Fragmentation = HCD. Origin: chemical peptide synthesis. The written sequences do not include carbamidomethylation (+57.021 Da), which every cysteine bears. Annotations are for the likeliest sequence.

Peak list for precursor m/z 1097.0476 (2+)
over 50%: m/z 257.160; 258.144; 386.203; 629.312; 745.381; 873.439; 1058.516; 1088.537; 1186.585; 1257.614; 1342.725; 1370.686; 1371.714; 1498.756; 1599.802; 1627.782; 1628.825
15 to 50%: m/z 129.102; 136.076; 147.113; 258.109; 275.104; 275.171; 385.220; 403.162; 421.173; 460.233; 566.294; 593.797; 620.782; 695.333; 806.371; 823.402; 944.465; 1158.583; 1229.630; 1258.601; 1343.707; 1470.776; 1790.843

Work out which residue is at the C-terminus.
Residue: lysine (K).

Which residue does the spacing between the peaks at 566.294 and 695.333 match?
The difference is 129.039, which corresponds to glutamate (E), residue mass 129.043.

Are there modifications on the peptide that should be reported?
No modifications to list.

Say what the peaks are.
y(1) +K (147.11), y(2) +Q (275.17), y(4) +YQ (566.29), y(5) +E (695.33), y(6) +Q (823.40), b(4) (460.23), b(6) +VW (745.38), b(7) +Q (873.44), b(8) +A (944.47), b(9) +N (1058.52), b(10) +Q (1186.59), b(10)^2+ (593.80), b(11) +A (1257.61), b(11)^2+ (629.31), b(12) +L (1370.69), b(13) +Q (1498.76), b(14) +E (1627.78), b(15) +Y (1790.84), y(1)-H2O (129.10), y(2)-H2O (257.16), y(2)-NH3 (258.14), y(3)-H2O (385.22), y(3)-NH3 (386.20), y(6)-NH3 (806.37), a(10) (1158.58), a(14) (1599.80), prec-NH3^2+ (1088.54), int. QE (258.11), int. QEY-H2O (403.16), int. QEY (421.17), imm Y (136.08)

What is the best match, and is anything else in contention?
1. ATMRVWQANQALQEYQQK [0.99]

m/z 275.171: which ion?
The ion observed at m/z 275.171 is y(2). It represents the last 2 residues (QK), charge 1+.